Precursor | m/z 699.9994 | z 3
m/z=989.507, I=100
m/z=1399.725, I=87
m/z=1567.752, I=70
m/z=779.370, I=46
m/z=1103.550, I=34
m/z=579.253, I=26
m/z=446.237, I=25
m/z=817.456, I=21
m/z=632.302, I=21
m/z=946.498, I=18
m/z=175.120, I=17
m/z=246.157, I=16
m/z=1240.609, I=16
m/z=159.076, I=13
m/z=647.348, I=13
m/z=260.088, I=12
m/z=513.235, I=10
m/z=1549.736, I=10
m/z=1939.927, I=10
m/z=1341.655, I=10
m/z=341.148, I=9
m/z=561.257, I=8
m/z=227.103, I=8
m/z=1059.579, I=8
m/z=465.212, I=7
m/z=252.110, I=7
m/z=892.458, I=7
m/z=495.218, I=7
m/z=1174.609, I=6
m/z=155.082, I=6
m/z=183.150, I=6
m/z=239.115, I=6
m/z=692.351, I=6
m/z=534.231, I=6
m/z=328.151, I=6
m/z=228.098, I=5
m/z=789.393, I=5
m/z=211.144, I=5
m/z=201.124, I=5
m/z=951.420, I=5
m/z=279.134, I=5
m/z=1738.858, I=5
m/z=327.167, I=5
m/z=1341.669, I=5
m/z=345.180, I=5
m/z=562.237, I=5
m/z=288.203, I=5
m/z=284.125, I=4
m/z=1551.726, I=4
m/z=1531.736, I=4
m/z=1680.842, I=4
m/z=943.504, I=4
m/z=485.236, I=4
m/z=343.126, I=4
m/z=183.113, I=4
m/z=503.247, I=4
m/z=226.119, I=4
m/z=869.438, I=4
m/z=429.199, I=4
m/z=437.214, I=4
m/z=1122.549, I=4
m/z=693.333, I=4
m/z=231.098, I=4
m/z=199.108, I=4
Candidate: GTSDGLPETHNPLFADAEAR, 99%
Elemental formula: C89H136N26O33 | Calculated monoisotopic mass: 2096.9763 Da | Mass error: +0.0 ppm | Matched intensity: 64% | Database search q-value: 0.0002 | Source protein: 3-ketoacyl-CoA thiolase (fadA2, A0ABY3Z6I8) | Position in protein: 126-145 | Taxon: Streptomyces rimosus | Precursor neutral mass: 2096.976 Da
Peak annotations:
989.507 → y9
1567.752 → y14
779.370 → y7
1103.550 → y10
579.253 → internal PETHN
446.237 → y4
632.302 → y6
175.120 → y1
246.157 → y2
1240.609 → y11
159.076 → b2
260.088 → internal SDG
513.235 → b6-H2O
1549.736 → y14-H2O
1939.927 → y18
1341.655 → y12
227.103 → internal PE
465.212 → internal PETH
252.110 → internal HN
892.458 → y8
183.150 → internal LP-CO
239.115 → internal TH
328.151 → internal PET
228.098 → b3-H2O
211.144 → internal LP
1680.842 → y15
343.126 → b4-H2O
869.438 → y16 2+
231.098 → internal ET
199.108 → internal PE-CO

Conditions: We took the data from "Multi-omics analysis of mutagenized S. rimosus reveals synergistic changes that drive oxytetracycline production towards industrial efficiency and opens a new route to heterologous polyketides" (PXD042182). Derived from Streptomyces rimosus subsp. rimosus. Recorded for this sample: material: cells. Digestion: trypsin. Instrument used: Q Exactive HF. Peaks come from MaxQuant's processed lists, in which most multiply charged fragments are given as 1+.